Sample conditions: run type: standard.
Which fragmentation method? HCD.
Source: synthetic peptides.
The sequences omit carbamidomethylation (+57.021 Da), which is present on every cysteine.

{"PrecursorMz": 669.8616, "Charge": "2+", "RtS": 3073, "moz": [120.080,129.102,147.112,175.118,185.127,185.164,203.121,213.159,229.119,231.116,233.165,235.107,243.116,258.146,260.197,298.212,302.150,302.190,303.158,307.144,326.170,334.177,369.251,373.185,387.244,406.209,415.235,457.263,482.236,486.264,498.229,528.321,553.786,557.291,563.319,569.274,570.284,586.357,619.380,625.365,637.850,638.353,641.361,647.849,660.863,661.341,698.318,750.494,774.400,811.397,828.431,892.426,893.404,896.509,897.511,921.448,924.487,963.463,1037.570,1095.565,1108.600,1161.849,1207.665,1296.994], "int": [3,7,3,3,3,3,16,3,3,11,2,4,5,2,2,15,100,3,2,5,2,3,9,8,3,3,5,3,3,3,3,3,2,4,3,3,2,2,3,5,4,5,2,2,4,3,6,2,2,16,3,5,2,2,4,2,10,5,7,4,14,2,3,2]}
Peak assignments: 129.102 y1-18; 147.112 y1; 185.127 internal AL; 203.121 a2; 231.116 b2; 298.212 internal ALL; 302.150 b3; 307.144 y2; 387.244 a4; 406.209 y3; 415.235 b4; 528.321 b5; 569.274 y4; 660.863 p-18^2; 661.341 p-17^2; 698.318 y5; 811.397 y6; 924.487 y7; 1037.570 y8; 1108.600 y9; 1207.665 y10
Proposed peptide: MVALLIEYVCK 99%
PTMs: only the fixed ones
Molecular formula: C61H103N13O16S2
Error: -0.1 ppm
Share of listed intensity explained: 63%
Cleavages seen: 10 of 10
Residues the ladder does not order: none